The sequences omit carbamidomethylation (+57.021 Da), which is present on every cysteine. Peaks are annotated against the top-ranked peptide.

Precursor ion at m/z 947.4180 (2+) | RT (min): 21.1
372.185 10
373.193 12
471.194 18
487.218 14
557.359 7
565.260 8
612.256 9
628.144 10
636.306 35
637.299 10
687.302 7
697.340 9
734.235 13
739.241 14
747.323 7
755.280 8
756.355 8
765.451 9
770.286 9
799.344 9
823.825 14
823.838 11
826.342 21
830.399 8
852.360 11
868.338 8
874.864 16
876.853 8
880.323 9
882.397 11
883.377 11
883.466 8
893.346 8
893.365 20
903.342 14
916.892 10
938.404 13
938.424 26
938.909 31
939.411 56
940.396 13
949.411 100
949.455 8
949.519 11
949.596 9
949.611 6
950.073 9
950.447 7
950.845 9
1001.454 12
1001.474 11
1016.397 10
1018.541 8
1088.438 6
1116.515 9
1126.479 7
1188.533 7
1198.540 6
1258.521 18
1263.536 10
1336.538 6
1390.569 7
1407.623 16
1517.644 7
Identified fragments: [(565.260, "y_5"), (636.306, "y_6 +A"), (1001.474, "y_9 +HLD"), (1116.515, "y_10 +D"), (1407.623, "y_12 +QY"), (826.342, "y_14^2 +ED"), (372.185, "b_3 +NKE"), (487.218, "b_4 +D"), (893.365, "b_7 +QYD"), (1258.521, "b_10 +HLD"), (823.838, "b_14^2"), (1390.569, "y_12-NH3"), (1126.479, "b_9-NH3"), (938.404, "parent-H2O^2"), (938.909, "parent-NH3^2"), (939.411, "parent-NH3^2 isotope")]
Call: NKEDQYDHLDAADMTK (almost certain)
Chemical formula: C78H120N22O31S; Protein's organism: Homo sapiens; Order not shown by the fragments: N1-K2, Q5-Y6, H8-D10, A12-M14, T15-K16

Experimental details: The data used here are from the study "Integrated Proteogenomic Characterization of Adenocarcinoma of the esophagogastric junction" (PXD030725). Taxonomy: Homo sapiens. Sample details: material: esophagogastric junction tissue. Digestion protease: trypsin. Tandem mass spectra were obtained on autoflex.